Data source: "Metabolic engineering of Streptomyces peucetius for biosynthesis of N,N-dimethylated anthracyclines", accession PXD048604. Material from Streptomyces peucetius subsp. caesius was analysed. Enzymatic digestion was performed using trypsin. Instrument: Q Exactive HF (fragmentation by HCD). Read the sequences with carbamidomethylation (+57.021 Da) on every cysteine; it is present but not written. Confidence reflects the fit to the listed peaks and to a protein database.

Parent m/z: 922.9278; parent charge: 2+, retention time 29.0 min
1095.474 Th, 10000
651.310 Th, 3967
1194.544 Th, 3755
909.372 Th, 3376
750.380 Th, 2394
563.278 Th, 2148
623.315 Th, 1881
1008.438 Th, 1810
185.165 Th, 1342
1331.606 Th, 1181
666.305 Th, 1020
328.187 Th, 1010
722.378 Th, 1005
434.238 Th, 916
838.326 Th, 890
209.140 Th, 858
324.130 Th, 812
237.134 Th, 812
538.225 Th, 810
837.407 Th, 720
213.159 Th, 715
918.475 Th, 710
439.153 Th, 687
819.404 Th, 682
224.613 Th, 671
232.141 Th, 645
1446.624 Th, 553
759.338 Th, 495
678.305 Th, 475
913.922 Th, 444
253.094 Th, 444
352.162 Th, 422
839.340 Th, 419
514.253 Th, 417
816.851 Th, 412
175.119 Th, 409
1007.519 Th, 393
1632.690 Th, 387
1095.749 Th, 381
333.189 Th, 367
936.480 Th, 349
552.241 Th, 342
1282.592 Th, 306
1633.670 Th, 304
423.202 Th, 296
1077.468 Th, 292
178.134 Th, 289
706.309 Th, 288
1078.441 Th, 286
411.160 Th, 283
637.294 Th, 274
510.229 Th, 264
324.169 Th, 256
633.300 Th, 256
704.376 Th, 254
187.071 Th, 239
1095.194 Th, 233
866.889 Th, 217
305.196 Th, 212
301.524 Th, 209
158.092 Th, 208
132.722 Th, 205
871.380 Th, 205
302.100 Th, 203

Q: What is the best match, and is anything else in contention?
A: LVDADHVSVACDETTGR - 0.99

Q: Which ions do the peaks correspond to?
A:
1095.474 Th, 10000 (y10)
651.310 Th, 3967 (b6)
1194.544 Th, 3755 (y11)
909.372 Th, 3376 (y8)
750.380 Th, 2394 (b7)
563.278 Th, 2148 (y5)
623.315 Th, 1881 (a6)
1008.438 Th, 1810 (y9)
185.165 Th, 1342 (a2)
1331.606 Th, 1181 (y12)
666.305 Th, 1020 (y12++)
328.187 Th, 1010 (b3)
722.378 Th, 1005 (unknown)
434.238 Th, 916 (y4)
838.326 Th, 890 (unknown)
209.140 Th, 858 (internal-HV-CO)
324.130 Th, 812 (internal-ADH)
237.134 Th, 812 (internal-HV)
538.225 Th, 810 (unknown)
837.407 Th, 720 (b8)
213.159 Th, 715 (b2)
918.475 Th, 710 (b9-H2O)
439.153 Th, 687 (unknown)
819.404 Th, 682 (b8-H2O)
224.613 Th, 671 (unknown)
232.141 Th, 645 (y2)
1446.624 Th, 553 (y13)
759.338 Th, 495 (y14++)
678.305 Th, 475 (y6)
913.922 Th, 444 (prec-H2O++)
253.094 Th, 444 (internal-DH)
352.162 Th, 422 (internal-DHV)
839.340 Th, 419 (unknown)
514.253 Th, 417 (b5)
816.851 Th, 412 (y15++)
175.119 Th, 409 (y1)
1007.519 Th, 393 (b10)
1632.690 Th, 387 (y15)
1095.749 Th, 381 (unknown)
333.189 Th, 367 (y3)
936.480 Th, 349 (b9)
552.241 Th, 342 (unknown)
1282.592 Th, 306 (unknown)
1633.670 Th, 304 (unknown)
423.202 Th, 296 (internal-ADHV)
1077.468 Th, 292 (y10-H2O)
178.134 Th, 289 (unknown)
706.309 Th, 288 (b13++)
1078.441 Th, 286 (y10-NH3)
411.160 Th, 283 (unknown)
637.294 Th, 274 (unknown)
510.229 Th, 264 (unknown)
324.169 Th, 256 (internal-HVS)
633.300 Th, 256 (b6-H2O)
704.376 Th, 254 (unknown)
187.071 Th, 239 (internal-DA)
1095.194 Th, 233 (unknown)
866.889 Th, 217 (unknown)
305.196 Th, 212 (unknown)
301.524 Th, 209 (unknown)
158.092 Th, 208 (y1-NH3)
132.722 Th, 205 (unknown)
871.380 Th, 205 (unknown)
302.100 Th, 203 (internal-DAD)

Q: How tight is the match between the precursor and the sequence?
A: The m/z should be 922.9258 in theory, so the error is +2.2 ppm.

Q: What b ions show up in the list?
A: b2, b3, b5, b6, b7, b8, b9, b10 and b13.